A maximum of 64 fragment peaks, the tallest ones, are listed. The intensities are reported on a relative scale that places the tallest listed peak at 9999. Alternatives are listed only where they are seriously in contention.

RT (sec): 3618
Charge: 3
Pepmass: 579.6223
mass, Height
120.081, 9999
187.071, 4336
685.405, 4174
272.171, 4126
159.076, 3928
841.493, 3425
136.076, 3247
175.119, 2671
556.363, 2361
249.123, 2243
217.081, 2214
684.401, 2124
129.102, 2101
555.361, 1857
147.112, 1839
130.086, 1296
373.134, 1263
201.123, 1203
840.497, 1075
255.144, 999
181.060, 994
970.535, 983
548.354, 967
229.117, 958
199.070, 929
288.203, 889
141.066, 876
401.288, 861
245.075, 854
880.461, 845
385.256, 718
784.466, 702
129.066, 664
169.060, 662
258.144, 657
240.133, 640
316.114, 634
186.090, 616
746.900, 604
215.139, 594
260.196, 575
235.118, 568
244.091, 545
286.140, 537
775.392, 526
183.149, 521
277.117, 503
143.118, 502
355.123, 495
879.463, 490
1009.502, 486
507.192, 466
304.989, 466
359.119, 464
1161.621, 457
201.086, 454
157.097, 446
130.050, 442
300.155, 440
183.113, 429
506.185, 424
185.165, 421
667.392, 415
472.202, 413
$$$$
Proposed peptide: DEPPHELENQFILR - probable
Monoisotopic mass: 1735.8529 Da
Precursor error: -4.5 ppm
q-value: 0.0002
Protein match: Taf7l2 (Taf7l2, Q3V063)
Protein positions: 6-19
Species: Mus musculus
Identified fragments:
120.081	imm F
175.119	y1
217.081	a2
245.075	b2
288.203	y2
401.288	y3
548.354	y4
746.900	y12^2
1161.621	y9
Probable co-eluting peptide: DAEGVEGLIPR, charge 2, m/z 578.30; its peaks: b2 187.071, y2 272.171, b3 316.114, b4 373.134, y3 385.256, b5 472.202, y5 555.361, y6 684.401, y8 840.497

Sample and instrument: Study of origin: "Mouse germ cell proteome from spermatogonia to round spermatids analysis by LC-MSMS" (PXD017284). The sample was obtained from Mus musculus. Experimental condition: material: male germ cells; time: round spermatids; fraction: fraction 1. The proteins had been digested by trypsin. Data were collected with HCD fragmentation on Q Exactive HF.